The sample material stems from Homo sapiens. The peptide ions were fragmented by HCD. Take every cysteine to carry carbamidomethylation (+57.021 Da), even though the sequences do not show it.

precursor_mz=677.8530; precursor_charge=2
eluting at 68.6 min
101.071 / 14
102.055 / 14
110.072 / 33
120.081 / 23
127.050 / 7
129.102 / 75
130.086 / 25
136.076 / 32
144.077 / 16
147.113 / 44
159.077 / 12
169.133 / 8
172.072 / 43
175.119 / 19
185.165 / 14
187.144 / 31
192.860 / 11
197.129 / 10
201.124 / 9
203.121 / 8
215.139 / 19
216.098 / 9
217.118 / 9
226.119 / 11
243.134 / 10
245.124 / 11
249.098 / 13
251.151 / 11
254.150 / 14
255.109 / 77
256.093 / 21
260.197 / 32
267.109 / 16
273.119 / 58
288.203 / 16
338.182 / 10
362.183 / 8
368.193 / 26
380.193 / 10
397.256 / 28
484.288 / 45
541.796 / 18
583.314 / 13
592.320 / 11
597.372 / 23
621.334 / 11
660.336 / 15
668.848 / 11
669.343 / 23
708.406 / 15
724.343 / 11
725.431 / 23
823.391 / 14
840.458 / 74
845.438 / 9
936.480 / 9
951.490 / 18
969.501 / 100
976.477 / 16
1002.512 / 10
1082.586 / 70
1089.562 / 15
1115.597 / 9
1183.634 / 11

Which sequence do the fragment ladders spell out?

The precursor's neutral mass is 1353.691 Da, given m/z 677.8530 and charge 2+.

Stepping through the y ions from the C-terminus, beginning from water plus a proton (19.018):
y1 147.113: +128.095 = K
y2 260.197: +113.084 = L/I
y3 397.256: +137.059 = H
y4 484.288: +87.032 = S
y5 597.372: +113.084 = L/I
y6 725.431: +128.059 = Q
y7 840.458: +115.027 = D
y8 969.501: +129.043 = E
y9 1082.586: +113.085 = L/I
y10 1183.634: +101.048 = T
Delta (MH+ - last y): 171.06 = a gap consistent with G + N

b ladder, read from the N-terminal end, beginning with a proton (1.007):
b2 172.072: +171.065 = a gap consistent with G + N
b3 273.119: +101.047 = T

Sequence with mass gaps: (171.065 Da)TLEDQLSHLK. I and L are not distinguished.

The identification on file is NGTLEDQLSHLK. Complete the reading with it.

NG weighs 171.064, for the gap of 171.065.
Total: 1353.689 Da calculated, 1353.691 Da from the precursor.

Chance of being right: 99%
Annotation: y1 (147.11), y2 (260.20), y3 (397.26), y4 (484.29), y5 (597.37), y6 (725.43), y7 (840.46), y8 (969.50), y9 (1082.59), y9++ (541.80), y10 (1183.63), y10++ (592.32), b2 (172.07), b3 (273.12), y1-H2O (129.10), y1-NH3 (130.09), y6-NH3 (708.41), y8-H2O (951.49), y10-H2O++ (583.31), b3-H2O (255.11), b3-NH3 (256.09), b4-H2O (368.19), a2 (144.08), a3 (245.12), precursor-H2O++ (668.85), precursor-NH3++ (669.34), GT internal (159.08), TL-CO internal (187.14), TL-H2O internal (197.13), LS internal (201.12), TL internal (215.14), LE internal (243.13), HL internal (251.15), LSH internal (338.18), Q immonium (101.07), E immonium (102.06), H immonium (110.07)